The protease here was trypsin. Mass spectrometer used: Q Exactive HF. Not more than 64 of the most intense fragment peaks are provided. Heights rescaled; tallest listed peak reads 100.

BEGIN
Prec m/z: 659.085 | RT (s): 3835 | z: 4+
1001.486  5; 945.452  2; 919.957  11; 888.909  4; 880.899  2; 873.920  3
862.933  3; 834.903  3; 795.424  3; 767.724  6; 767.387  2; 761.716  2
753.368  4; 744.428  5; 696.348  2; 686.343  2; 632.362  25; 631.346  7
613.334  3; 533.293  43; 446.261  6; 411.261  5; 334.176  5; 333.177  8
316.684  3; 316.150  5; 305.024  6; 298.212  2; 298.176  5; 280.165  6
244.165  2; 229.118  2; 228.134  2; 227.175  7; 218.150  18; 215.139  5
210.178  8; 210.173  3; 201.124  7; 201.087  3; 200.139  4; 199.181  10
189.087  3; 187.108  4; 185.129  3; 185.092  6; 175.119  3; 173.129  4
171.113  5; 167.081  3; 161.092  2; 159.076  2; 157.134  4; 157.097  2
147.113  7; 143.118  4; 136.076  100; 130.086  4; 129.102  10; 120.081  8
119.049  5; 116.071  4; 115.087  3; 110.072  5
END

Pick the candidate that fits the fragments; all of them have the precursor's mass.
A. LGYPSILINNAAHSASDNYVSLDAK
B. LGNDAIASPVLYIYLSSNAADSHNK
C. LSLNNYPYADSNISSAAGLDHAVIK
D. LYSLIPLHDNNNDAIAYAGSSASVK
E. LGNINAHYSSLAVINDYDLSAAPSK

The answer is LGYPSILINNAAHSASDNYVSLDAK, option A. Number of matched b and y ions: 18 for A, 2 for B, 3 for C, 1 for D and 2 for E.

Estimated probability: 0.99
Peak identities: imm Y = 136.08, y5 = 533.29, y6 = 632.36, y2 = 218.15, b18^2 = 919.96, int(IL-28) = 199.18, y1-18 = 129.10, y3 = 333.18, int(IL) = 227.18, y1 = 147.11, y2-17 = 201.12, b6 = 631.35, int(PS) = 185.09, int(PSI-18) = 280.17, y4 = 446.26, imm H = 110.07, b3 = 334.18, int(PSI) = 298.18, b2 = 171.11, b7 = 744.43, y3-17 = 316.15, b19^2 = 1001.49, int(PSIL) = 411.26, y1-17 = 130.09, y17^2 = 888.91, y2-18 = 200.14, a2 = 143.12, int(VS) = 187.11, y6^2 = 316.68, b6-18 = 613.33, b17^2 = 862.93, y7 = 795.42, int(PS-18) = 167.08, int(SA) = 159.08, int(IN) = 228.13, y18^2 = 945.45, int(LD) = 229.12, int(PS-28) = 157.10, y22^3 = 767.39